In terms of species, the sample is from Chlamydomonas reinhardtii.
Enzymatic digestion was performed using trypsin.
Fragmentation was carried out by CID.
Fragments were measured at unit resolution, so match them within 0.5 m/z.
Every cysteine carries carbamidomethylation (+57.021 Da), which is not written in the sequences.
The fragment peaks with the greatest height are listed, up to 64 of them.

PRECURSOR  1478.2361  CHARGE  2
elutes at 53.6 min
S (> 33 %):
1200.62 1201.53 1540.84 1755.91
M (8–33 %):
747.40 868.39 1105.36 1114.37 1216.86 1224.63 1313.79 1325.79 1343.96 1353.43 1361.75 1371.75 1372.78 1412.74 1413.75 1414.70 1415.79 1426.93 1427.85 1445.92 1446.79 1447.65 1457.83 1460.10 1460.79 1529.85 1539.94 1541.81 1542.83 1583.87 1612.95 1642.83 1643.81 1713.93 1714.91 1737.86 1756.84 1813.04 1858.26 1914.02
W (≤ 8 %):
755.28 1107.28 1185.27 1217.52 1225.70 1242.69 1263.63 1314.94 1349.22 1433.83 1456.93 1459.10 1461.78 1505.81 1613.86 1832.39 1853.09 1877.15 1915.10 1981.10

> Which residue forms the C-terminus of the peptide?
R, that is, arginine.

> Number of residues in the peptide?
26 residues in total.

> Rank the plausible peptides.
YSHVMHISSTVTGELLPQLDSWDALR 0.99

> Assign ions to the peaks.
1200.62 [y10] | 1755.91 [b16] | 1201.53 [y10 isotope] | 1756.84 [b16 isotope] | 1713.93 [y15] | 1612.95 [y14] | 1642.83 [b15] | 747.40 [y6] | 1313.79 [y11] | 1353.43 [y24++] | 1813.04 [y16] | 868.39 [b7] | 1224.63 [b11-H2O] | 1529.85 [b14] | 1426.93 [y12] | 1643.81 [b15 isotope] | 1737.86 [b16-H2O] | 1325.79 [b12-H2O or b24-H2O++] | 1914.02 [y17] | 1714.91 [y15 isotope] | 1427.85 [y12 isotope] | 1613.86 [y14 isotope] | 1242.69 [b11] | 1853.09 [b17] | 1314.94 [y11 isotope] | 1225.70 [b11-H2O isotope] | 1915.10 [y17 isotope] | 755.28 [b6] | 1981.10 [b18]

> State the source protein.
anthranilate synthase (CHLRE_06g306601v5, A0A2K3DRC8), residues 471 to 496.

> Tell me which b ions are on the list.
b6, b7, b11, b14, b15, b16, b17 and b18.

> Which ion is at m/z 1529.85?
The ion at m/z 1529.85 is b14, corresponding to the first 14 residues (YSHVMHISSTVTGE), charge 1+.

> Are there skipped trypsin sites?
No missed cleavages.